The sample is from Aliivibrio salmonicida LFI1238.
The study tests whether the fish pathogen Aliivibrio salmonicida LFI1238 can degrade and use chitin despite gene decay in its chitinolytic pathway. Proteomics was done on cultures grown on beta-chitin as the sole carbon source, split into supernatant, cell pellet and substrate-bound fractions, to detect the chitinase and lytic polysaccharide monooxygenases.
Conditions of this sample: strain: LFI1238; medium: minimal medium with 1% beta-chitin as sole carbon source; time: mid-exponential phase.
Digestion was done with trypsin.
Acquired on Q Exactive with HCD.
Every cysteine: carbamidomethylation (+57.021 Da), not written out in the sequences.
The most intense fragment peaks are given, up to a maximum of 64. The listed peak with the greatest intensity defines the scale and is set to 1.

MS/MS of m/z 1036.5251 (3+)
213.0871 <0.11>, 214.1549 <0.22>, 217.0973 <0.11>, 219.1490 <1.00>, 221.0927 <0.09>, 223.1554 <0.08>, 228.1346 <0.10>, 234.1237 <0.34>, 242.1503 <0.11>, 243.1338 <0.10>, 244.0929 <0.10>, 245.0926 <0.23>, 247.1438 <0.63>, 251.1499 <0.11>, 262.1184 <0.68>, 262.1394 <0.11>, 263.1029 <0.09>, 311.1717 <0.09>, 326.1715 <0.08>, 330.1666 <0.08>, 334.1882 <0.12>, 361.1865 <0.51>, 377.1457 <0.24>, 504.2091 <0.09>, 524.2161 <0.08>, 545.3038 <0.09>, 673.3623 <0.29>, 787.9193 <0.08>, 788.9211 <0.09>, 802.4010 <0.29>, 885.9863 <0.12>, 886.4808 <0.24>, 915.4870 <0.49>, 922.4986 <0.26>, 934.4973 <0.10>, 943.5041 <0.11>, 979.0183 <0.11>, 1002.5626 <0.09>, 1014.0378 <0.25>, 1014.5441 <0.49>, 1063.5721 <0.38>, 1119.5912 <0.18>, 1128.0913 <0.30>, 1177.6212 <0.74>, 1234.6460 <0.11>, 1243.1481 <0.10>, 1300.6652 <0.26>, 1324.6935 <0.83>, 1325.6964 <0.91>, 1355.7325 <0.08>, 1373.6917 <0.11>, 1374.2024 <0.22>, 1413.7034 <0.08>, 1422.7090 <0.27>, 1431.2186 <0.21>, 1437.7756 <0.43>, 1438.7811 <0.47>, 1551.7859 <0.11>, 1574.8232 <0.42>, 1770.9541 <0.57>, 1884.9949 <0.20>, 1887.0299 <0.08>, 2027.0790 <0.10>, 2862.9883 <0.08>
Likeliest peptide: VFNFDQ(deam)TEVAANPVHLFYVIEQQIER
Est. probability: 0.75
Competing matches: VFNFDQTEVAANPVHLFYVIEQQIER selected as M+1, 0.25
The 1 Da shift has two readings: isotope or deamidation.
Precursor neutral mass: 3106.553 Da
Interpreted peaks for the first candidate: int QI-CO 214.1549 | a2 219.1490 | int HL-CO 223.1554 | int FN-CO 234.1237 | int QI 242.1503 | int IE 243.1338 | b2 247.1438 | int HL 251.1499 | int FN 262.1184 | int FD 263.1029 | int NPV 311.1717 | int TEV 330.1666 | int PVH 334.1882 | b3 361.1865 | int NFD 377.1457 | int FNFD 524.2161 | y4 545.3038 | y5 673.3623 | y12²⁺ 787.9193 | y6 802.4010 | y14²⁺ 885.9863 | y14²⁺ iso1 886.4808 | y7 915.4870 | y15-NH3²⁺ 934.4973 | y17²⁺ 1014.0378 | y8 1014.5441 | y18²⁺ 1063.5721 | y19-NH3²⁺ 1119.5912 | y19²⁺ 1128.0913 | y9 1177.6212 | y21²⁺ 1243.1481 | y22²⁺ 1300.6652 | y10 1324.6935 | y10 iso1 1325.6964 | y23²⁺ 1374.2024 | y24-NH3²⁺ 1422.7090 | y24²⁺ 1431.2186 | y11 1437.7756 | y11 iso1 1438.7811 | y12 1574.8232 | y14 1770.9541 | y15 1884.9949 | y17 2027.0790